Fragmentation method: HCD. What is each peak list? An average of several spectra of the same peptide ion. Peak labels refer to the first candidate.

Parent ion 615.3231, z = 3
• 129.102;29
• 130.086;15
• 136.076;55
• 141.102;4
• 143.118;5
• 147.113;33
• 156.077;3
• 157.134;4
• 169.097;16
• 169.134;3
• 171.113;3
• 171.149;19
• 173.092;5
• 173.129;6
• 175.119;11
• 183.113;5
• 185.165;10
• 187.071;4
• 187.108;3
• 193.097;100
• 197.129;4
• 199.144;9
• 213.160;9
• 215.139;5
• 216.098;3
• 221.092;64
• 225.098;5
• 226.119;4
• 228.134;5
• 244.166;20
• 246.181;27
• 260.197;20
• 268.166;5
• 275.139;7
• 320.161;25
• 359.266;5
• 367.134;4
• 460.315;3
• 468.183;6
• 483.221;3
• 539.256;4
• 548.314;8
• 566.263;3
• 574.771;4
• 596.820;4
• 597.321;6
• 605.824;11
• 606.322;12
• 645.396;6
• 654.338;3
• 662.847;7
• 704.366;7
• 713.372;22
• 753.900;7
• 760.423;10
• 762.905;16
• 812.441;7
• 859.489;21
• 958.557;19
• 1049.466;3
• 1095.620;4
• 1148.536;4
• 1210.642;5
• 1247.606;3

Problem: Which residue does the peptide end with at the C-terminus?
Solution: Lysine, symbol K.

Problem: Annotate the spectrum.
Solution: 193.097: a(2), 221.092: b(2), 136.076: immonium Y, 147.113: y(1), 129.102: y(1)-H2O, 320.161: b(3), 713.372: y(13)(2+), 859.489: y(8), 260.197: y(2), 171.149: int(VV-CO), 958.557: y(9), 762.905: y(14)(2+), 130.086: y(1)-NH3, 606.322: y(11)(2+) iso1, 605.824: y(11)(2+), 760.423: y(7), 185.165: int(VI-CO), 213.160: int(VI), 199.144: int(VV), 548.314: y(10)(2+), 704.366: y(13)-H2O(2+), 812.441: y(15)(2+), 662.847: y(12)(2+), 753.900: y(14)-H2O(2+), 597.321: y(11)-H2O(2+) iso1, 645.396: y(6), 468.183: int(TNN(deam)H), 359.266: y(3), 173.092: int(AT), 1210.642: y(11), 1095.620: y(10), 596.820: y(11)-H2O(2+), 367.134: int(NN(deam)H), 654.338: y(12)-NH3(2+), 216.098: int(TN), 460.315: y(4)

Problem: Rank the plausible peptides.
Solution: GYVVTNN(deam)HVVDNATVIK
Estimated confidence: 0.95

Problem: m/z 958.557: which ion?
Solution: That's y(9) at m/z 958.557, in other words the last 9 residues (VVDNATVIK), charge 1+.

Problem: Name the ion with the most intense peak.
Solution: At m/z 193.097: a(2), corresponding to the first 2 residues (GY), charge 1+, minus CO.

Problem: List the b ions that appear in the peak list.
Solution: b2 and b3.